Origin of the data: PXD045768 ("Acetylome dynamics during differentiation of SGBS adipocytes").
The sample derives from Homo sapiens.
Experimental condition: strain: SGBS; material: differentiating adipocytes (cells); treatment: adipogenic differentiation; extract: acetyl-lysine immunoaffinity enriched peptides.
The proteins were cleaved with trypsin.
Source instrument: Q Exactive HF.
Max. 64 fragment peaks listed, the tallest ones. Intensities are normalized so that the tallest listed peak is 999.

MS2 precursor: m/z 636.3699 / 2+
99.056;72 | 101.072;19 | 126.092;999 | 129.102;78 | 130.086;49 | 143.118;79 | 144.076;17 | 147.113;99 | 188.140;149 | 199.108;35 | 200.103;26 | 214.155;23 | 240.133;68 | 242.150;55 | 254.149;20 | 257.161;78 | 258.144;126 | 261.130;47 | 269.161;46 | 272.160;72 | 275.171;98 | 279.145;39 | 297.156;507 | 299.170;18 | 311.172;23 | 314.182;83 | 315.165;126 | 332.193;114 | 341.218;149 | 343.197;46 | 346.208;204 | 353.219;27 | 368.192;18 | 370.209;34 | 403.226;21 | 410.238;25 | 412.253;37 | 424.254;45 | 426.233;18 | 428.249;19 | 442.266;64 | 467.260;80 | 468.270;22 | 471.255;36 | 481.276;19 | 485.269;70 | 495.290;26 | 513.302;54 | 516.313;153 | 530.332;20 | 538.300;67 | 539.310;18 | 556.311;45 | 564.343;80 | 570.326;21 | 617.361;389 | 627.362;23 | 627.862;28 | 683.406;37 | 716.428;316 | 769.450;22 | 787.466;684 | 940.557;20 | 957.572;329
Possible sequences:
#1 VATAAAAVTAAGAVK (confidence 0.99)
Mods: none; Elemental formula: C55H98N16O18; Calculated mass: 1270.7245 Da; Precursor error: +0.6 ppm; Explained intensity: 40%; Bonds covered: 7 of 14; From protein: Krueppel-like factor 7 (KLF7, O75840); Measured neutral mass: 1270.725 Da; Cleavage: one end was not made by the enzyme; Residues whose order the peaks leave open: V1-T3, A10-V14
Fragment ions:
787.466,y9
617.361,y7
716.428,y8
516.313,y6
315.165,int(ATAA)
147.113,y1
467.260,b6-18
143.118,a2
129.102,y1-18
272.160,b3
485.269,b6
538.300,b7-18
242.150,int(AAV)
130.086,y1-17
343.197,b4
556.311,b7
627.862,prec-17^2+
200.103,int(AAG)
627.362,prec-18^2+
769.450,y9-18
254.149,b3-18
428.249,y5-17
299.170,int(AGAV)